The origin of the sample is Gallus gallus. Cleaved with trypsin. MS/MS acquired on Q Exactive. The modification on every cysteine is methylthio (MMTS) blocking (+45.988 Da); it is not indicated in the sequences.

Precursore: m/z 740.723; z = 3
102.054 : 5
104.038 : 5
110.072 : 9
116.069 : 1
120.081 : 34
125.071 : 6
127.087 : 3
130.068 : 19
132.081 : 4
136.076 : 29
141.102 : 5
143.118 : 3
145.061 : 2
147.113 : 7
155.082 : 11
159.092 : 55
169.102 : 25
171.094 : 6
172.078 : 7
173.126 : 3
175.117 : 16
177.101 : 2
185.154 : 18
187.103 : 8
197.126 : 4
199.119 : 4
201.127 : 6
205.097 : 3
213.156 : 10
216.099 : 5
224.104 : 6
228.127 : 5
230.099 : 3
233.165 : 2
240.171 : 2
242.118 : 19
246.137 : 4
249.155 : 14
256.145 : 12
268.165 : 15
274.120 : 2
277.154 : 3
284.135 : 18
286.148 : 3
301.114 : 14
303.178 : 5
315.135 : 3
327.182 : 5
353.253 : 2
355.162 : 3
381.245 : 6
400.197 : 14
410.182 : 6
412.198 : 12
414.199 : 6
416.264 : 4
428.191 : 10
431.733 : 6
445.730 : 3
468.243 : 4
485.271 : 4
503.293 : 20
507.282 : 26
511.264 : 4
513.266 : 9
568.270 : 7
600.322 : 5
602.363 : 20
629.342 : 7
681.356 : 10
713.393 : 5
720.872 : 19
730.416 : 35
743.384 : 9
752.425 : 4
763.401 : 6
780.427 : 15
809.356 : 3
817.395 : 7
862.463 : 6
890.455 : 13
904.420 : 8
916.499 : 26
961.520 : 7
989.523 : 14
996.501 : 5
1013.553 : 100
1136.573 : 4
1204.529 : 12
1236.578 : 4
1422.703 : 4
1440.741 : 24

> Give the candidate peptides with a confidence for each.
1. IVNGEPAVPGSWPWQVSLQR	confident, 99%

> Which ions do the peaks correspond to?
imm E = 102.054; int. PG-CO = 127.087; int. GS = 145.061; int. PG = 155.082; imm W = 159.092; y(1) = 175.117; b(2) = 213.156; int. PAV = 268.165; int. SW = 274.120; y(2)-NH3 = 286.148; int. NGE = 301.114; y(2) = 303.178; int. GEPA = 355.162; int. PWQ = 412.198; y(3) = 416.264; int. PGSW = 428.191; a(5) = 485.271; y(4) = 503.293; y(8)++ = 507.282; int. PWQV = 511.264; b(5) = 513.266; y(9)++ = 600.322; y(5) = 602.363; b(7) = 681.356; y(6)-NH3 = 713.393; y(12)++ = 720.872; y(6) = 730.416; a(8) = 752.425; b(8)-NH3 = 763.401; b(8) = 780.427; y(7) = 916.499; y(8) = 1013.553; y(12) = 1440.741

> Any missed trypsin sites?
No, none.

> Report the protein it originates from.
chymotrypsin (LOC121106428, H9KYN7), residues 40 to 59.